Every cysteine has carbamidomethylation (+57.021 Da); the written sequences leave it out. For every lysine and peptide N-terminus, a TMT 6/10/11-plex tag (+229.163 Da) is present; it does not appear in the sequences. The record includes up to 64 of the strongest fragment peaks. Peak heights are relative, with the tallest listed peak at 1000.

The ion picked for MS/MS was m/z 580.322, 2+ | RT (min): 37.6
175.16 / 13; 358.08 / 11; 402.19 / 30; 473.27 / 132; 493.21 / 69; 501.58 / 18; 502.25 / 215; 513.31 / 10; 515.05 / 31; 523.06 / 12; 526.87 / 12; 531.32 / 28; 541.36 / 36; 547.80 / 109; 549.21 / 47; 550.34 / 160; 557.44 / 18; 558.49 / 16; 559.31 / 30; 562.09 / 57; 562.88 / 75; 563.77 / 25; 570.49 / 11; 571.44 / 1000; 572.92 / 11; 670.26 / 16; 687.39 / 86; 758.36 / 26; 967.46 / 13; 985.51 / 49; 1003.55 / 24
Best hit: AGDREVQR [98%]
Elemental formula: C44[13C]4H83N16[15N]O16
Observed mass: 1158.629 Da
Order not shown by the fragments: A1-D3, V6-Q7
Labelled peaks: y1 (175.16), y3 (402.19), b3 (473.27), b7 2+ (493.21), y4-H2O (513.31), y4 (531.32), p-H2O 2+ (571.44), y5 (687.39), b5 (758.36), b7 (985.51)

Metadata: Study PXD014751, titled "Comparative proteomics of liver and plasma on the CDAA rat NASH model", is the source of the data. The origin of the sample is Rattus norvegicus. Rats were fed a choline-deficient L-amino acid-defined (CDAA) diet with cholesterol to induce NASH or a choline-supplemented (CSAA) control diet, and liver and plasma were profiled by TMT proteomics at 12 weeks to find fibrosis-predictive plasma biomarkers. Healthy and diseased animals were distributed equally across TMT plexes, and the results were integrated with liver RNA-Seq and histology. Conditions of this sample: strain: Han Wistar (RjHan:WI); time: 12 weeks on diet; diet: CDAA and CSAA animals mixed in one TMT plex. The protein sample was treated with trypsin for digestion. Instrument: Orbitrap Fusion Lumos; fragmentation: CID. Fragment tolerance: 0.5 m/z.